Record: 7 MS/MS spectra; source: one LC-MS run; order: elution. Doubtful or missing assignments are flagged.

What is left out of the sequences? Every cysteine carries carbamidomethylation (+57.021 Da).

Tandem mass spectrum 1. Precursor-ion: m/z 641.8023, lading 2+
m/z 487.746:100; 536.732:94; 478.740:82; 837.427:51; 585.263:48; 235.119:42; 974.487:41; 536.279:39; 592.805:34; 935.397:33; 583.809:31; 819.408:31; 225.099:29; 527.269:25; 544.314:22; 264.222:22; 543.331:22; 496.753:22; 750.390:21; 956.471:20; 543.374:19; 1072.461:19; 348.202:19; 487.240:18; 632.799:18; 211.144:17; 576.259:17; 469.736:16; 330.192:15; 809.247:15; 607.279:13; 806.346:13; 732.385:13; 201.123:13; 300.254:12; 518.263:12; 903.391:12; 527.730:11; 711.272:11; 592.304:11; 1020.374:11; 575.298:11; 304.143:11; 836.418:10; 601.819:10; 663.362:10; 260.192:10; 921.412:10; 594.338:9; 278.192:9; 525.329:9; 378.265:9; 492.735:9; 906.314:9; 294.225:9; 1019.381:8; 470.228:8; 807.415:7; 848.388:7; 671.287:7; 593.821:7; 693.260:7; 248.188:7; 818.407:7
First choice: LPHSSS[+79.9663]SENIK[+4.0251]
Match probability: 55%
Competing matches: LPHSS[+79.9663]SSENIK[+4.0251], 30%; LPHS[+79.9663]SSSENIK[+4.0251], 5%
Species: Homo sapiens
Peak annotations (best match):
b2 211.14
int. HS 225.10
int. PH 235.12
y2 264.22
b3-H2O 330.19
b3 348.20
y3 378.27
y9-H3PO4 2+ 487.75
y9-H2O 2+ 527.73
y9 2+ 536.73
y10-H2O 2+ 576.26
y10 2+ 585.26
y5 594.34
precursor-H2O 2+ 632.80
y6-H3PO4 663.36
y7-H3PO4 750.39
y8-H3PO4 837.43
b9-H3PO4 921.41
y8 935.40
y9-H3PO4 974.49
b9 1019.38
y9 1072.46

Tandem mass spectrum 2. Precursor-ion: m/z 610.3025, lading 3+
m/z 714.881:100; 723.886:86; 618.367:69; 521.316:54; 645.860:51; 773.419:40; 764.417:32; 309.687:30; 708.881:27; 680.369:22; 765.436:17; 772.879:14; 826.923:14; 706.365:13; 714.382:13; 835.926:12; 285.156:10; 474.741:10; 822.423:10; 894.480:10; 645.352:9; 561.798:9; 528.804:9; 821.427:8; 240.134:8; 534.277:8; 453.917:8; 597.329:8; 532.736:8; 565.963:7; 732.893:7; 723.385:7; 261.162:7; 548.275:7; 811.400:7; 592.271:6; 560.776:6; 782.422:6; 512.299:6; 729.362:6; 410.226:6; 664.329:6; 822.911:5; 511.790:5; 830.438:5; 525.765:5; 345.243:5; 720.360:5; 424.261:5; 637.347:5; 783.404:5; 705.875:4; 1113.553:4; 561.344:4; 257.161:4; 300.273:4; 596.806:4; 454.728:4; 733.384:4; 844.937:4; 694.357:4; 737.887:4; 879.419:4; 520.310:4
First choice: ANVSS[+79.9663]PHR[+6.0201]EFPPATAR[+6.0201]
Match probability: 99%
Chemical formula: C63[13C]12H118N25O26P
Bond coverage: 10 of 15
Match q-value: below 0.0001
Species: Homo sapiens
Peak annotations:
a3 257.16
y5 2+ 261.16
b3 285.16
y6 2+ 309.69
y4 424.26
y5 521.32
y9 2+ 528.80
b9 2+ 532.74
y10 2+ 597.33
y6 618.37
y11-NH3 2+ 637.35
y11 2+ 645.86
y12-H3PO4 2+ 680.37
y12-H2O 2+ 720.36
y13-H3PO4 2+ 723.89
y12 2+ 729.36
y7 765.44
y13 2+ 772.88
y14-H3PO4 2+ 773.42
y15-H3PO4 2+ 830.44
y8 894.48
b10-H3PO4 1113.55

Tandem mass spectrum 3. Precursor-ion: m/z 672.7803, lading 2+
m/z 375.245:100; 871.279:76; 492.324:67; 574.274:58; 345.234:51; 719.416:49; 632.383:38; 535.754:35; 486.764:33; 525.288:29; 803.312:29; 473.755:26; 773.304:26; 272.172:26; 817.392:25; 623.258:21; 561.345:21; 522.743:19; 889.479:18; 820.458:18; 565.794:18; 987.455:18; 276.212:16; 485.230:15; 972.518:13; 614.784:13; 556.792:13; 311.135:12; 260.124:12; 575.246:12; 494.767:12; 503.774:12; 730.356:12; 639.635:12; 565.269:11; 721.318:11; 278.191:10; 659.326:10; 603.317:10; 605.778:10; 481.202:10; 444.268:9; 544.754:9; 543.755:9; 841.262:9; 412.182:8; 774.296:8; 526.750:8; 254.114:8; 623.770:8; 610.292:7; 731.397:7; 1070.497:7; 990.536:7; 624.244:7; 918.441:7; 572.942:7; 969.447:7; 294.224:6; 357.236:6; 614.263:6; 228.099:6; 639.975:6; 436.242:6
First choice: SATS[+79.9663]TSAS[+79.9663]PTLR[+6.0201]
Match probability: 95%
Chemical formula: C41[13C]6H85N15O26P2
Bond coverage: 7 of 11
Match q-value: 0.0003
Species: Homo sapiens
Peak annotations:
b3 260.12
y2-H2O 276.21
y2 294.22
y4 492.32
y10-H3PO4 2+ 544.75
y5-H3PO4 561.35
y6-H3PO4 632.38
y5 659.33
y7-H3PO4 719.42
y6 730.36
y7 817.39
y8-H3PO4 820.46
y8 918.44
y9-H3PO4 987.46

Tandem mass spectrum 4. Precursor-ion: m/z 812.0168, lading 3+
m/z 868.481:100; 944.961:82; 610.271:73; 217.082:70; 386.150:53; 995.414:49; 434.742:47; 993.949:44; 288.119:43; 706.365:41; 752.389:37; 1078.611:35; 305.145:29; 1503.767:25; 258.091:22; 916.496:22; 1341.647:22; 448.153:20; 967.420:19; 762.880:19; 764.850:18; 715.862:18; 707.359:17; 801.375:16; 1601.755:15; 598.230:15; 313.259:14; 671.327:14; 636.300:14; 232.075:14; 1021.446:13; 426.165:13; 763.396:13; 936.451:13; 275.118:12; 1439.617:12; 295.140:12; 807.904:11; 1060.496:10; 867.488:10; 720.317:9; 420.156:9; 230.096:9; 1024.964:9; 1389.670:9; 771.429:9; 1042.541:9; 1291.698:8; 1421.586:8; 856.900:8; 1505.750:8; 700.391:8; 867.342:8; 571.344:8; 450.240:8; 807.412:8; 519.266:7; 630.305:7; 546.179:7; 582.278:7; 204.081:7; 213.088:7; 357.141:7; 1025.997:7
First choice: SEACPCQPDSGS[+79.9663]PLPAEEEK[+4.0251]R[+6.0201]
Match probability: 90%
Competing matches: SEACPCQPDS[+79.9663]GSPLPAEEEK[+4.0251]R[+6.0201], 10%
Chemical formula: C88[13C]6H147[2H]4N28O41PS2
Bond coverage: 11 of 20
Species: Homo sapiens
Peak annotations (best match):
int. AC-CO 204.08
int. PD 213.09
b2 217.08
int. CP-CO 230.10
int. AC 232.08
int. CP 258.09
b3 288.12
y2 313.26
int. PDSG 357.14
int. PCQ 386.15
a4 420.16
y7 2+ 434.74
b4 448.15
int. CPCQ 546.18
y4 571.34
int. PCQPD 598.23
y5 700.39
y14-H3PO4 2+ 752.39
y6 771.43
y14 2+ 801.38
y15-NH3 2+ 856.90
y7 868.48
y17-H3PO4 2+ 944.96
y17 2+ 993.95
y18-H3PO4 2+ 1024.96
y19-H3PO4 2+ 1060.50
y9 1078.61
y12-H3PO4 1291.70
y12 1389.67
y14-H3PO4 1503.77
y14 1601.76

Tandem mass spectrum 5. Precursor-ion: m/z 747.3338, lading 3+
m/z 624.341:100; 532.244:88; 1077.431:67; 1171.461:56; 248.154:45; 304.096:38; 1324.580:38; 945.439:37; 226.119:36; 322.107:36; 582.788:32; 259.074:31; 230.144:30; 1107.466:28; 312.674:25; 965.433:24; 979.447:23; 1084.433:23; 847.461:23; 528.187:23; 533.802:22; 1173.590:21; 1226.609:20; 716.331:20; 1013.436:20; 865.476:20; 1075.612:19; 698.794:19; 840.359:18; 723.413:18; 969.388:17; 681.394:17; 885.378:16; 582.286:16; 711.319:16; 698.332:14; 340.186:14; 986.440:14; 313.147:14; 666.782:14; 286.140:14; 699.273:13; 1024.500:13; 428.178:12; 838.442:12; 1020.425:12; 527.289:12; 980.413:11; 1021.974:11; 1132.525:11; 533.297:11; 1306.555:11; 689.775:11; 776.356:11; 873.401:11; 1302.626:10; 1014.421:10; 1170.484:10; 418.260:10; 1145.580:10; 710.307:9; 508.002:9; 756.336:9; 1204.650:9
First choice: VLS[+79.9663]DSEDEEK[+4.0251]DADVPGTSTR[+6.0201]
Match probability: 65%
Competing matches: VLSDS[+79.9663]EDEEK[+4.0251]DADVPGTSTR[+6.0201], 25%
Species: Homo sapiens
Peak annotations (best match):
y6 2+ 312.67
y5 527.29
y6 624.34
b13-H3PO4 2+ 710.31
y7 723.41
y8 838.44
y16 2+ 873.40
y18-H3PO4 2+ 965.43
y18 2+ 1014.42
y19-H3PO4 2+ 1021.97
y10 1024.50

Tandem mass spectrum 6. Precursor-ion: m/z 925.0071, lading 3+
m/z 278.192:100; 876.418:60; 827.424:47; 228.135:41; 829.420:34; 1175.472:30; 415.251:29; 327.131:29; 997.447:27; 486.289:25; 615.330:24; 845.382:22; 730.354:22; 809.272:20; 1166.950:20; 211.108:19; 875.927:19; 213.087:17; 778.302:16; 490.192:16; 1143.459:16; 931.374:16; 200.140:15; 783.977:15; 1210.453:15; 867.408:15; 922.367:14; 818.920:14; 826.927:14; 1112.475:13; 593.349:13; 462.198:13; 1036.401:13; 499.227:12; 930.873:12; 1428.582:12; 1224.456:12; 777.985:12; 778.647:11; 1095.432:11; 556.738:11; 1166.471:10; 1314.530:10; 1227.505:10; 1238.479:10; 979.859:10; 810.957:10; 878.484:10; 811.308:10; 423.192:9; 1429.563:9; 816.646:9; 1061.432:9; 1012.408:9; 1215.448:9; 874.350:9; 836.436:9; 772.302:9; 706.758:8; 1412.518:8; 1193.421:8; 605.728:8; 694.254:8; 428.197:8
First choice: INPDNYGM[+15.9949]DLNSDDS[+79.9663]T[+79.9663]DDEAHPR[+6.0201]
Match probability: 98%
Chemical formula: C98[13C]6H157N31O52P2S
Bond coverage: 8 of 22
Species: Homo sapiens
Peak annotations:
a2 200.14
b2-NH3 211.11
b2 228.14
y2 278.19
int. NPD 327.13
y3 415.25
y7 2+ 423.19
y4 486.29
int. PDNY 490.19
y10-H3PO4 2+ 605.73
y5 615.33
int. PDNYGM[+15.9949] 694.25
y12-H3PO4 2+ 706.76
y6 730.35
y7 845.38
y17-H3PO4 2+ 979.86
b9 1036.40
y9-H3PO4 1095.43
y10-H3PO4 1210.45
y21-H3PO4 2+ 1224.46
y12-H3PO4 1412.52

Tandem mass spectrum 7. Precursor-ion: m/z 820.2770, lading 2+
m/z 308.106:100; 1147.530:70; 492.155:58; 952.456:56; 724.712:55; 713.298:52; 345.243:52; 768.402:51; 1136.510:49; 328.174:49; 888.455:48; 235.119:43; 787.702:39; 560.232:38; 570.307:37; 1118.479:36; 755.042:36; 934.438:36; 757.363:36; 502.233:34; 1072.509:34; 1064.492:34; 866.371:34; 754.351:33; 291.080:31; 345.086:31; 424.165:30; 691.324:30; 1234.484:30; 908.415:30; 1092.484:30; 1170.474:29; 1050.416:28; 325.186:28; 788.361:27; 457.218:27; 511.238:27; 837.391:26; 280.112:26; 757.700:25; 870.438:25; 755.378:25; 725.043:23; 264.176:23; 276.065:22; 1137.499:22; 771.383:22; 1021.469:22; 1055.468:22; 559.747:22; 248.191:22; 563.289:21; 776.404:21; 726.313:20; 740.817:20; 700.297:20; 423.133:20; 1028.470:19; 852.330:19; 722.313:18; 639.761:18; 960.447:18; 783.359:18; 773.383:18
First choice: FCDS[+79.9663]PTS[+79.9663]DLEM[+15.9949]R[+6.0201]
Match probability: 95%
Chemical formula: C53[13C]6H94N16O30P2S2
Bond coverage: 7 of 11
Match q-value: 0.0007
Species: Homo sapiens
Peak annotations:
y2-CH4SO 264.18
a2 280.11
b2 308.11
y2 328.17
b3 423.13
y3 457.22
b4-H3PO4 492.16
y9-H3PO4 2+ 560.23
y4 570.31
y6-H3PO4 754.35
y6 852.33
y8-H3PO4 952.46
y8 1050.42
y10-H3PO4 1234.48

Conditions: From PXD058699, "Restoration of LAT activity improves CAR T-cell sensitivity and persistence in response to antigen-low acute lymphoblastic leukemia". Sample from Homo sapiens. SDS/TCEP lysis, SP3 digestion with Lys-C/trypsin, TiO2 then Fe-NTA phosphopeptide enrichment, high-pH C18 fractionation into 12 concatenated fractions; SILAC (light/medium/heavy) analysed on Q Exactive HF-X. The sample: strain: Jurkat (CD22BBz CAR clone) co-incubated with NALM6; material: cells; time: 15 min co-incubation; extract: phosphopeptides (TiO2 and Fe-NTA enrichment); fraction: high pH fraction 5. Proteins were cut into peptides with trypsin. Spectra were recorded on Q Exactive HF-X using HCD fragmentation.